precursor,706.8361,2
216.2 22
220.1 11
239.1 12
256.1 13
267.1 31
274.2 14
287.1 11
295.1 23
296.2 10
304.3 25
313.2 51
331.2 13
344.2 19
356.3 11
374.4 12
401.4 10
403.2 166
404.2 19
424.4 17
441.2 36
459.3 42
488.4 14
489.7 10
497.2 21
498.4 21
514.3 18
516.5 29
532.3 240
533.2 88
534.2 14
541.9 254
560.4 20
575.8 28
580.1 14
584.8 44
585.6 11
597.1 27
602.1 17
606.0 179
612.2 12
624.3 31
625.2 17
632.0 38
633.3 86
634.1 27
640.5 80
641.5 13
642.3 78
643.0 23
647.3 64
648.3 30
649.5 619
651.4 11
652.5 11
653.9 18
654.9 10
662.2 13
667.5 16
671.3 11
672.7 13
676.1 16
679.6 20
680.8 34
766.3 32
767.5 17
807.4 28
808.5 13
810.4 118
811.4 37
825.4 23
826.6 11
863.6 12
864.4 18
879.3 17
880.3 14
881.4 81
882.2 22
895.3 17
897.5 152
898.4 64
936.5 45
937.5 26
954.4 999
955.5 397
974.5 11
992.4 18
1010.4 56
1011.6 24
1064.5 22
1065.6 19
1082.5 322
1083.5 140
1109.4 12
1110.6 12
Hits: {"DSKKGSYDEVRE": "99%"}
Elemental formula: C58H93N17O24
Precursor mass error: -0.2 ppm
Intensity explained: 77%
Bond coverage: 11 of 11
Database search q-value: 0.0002
Measured neutral mass: 1411.658 Da
Ions assigned:
- 304.3: y2
- 313.2: b3-H2O
- 403.2: y3
- 404.2: y3 13C
- 459.3: b4
- 532.3: y4
- 533.2: y4 13C
- 541.9: y9++
- 606.0: y10++
- 633.3: b11++
- 647.3: y5
- 648.3: y5 13C
- 649.5: y11++
- 766.3: b7
- 810.4: y6
- 811.4: y6 13C
- 881.4: b8
- 882.2: b8 13C
- 897.5: y7
- 898.4: y7 13C
- 936.5: y8-H2O
- 954.4: y8
- 955.5: y8 13C
- 1010.4: b9
- 1011.6: b9 13C
- 1064.5: y9-H2O
- 1065.6: y9-H2O 13C
- 1082.5: y9
- 1083.5: y9 13C

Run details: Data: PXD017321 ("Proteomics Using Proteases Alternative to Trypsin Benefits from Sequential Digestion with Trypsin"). The sample was prepared from Schizosaccharomyces pombe OY26. Experimental condition: strain: oy26; material: whole cell lysate; extract: in-gel digest with GluC. Digestion protease: Glu-C. Acquisition: CID on LTQ Orbitrap Elite. The fragment scans are low resolution (about ±0.5 m/z).